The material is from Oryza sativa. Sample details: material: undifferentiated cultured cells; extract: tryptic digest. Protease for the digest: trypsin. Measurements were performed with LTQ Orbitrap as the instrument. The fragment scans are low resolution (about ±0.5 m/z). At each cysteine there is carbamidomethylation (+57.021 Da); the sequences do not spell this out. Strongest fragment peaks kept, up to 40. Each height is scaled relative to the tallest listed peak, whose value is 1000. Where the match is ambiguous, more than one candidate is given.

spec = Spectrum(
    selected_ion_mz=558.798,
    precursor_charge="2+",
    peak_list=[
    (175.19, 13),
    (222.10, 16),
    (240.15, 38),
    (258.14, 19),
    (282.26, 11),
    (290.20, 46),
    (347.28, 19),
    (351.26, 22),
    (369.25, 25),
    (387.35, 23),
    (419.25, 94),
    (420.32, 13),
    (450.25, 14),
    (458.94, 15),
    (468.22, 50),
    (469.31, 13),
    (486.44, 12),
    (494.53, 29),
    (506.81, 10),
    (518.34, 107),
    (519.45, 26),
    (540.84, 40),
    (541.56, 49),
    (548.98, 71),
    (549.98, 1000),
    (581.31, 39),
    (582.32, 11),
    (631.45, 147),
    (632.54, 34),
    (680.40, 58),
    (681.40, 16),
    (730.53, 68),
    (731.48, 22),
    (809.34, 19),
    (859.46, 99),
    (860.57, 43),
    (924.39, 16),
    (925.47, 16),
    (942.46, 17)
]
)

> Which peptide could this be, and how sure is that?
EKEVLVEDR 0.99

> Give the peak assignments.
b2-18 = 240.15, y2 = 290.20, b3-18 = 369.25, b3 = 387.35, y3 = 419.25, y3+i = 420.32, b4-18 = 468.22, y8^2 = 494.53, y4 = 518.34, y4+i = 519.45, precursor-18^2 = 549.98, b5-18 = 581.31, y5 = 631.45, y5+i = 632.54, b6-18 = 680.40, y6 = 730.53, y6+i = 731.48, y7 = 859.46, y7+i = 860.57

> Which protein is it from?
Nuclear matrix constituent protein 1a (NMCP1A, Q0DY81), residues 662 to 670; it is shared, with other genes numbering 1.

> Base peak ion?
The peak at m/z 549.98 belongs to precursor-18^2, i.e. the whole peptide after loss of water.

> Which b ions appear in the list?
b3.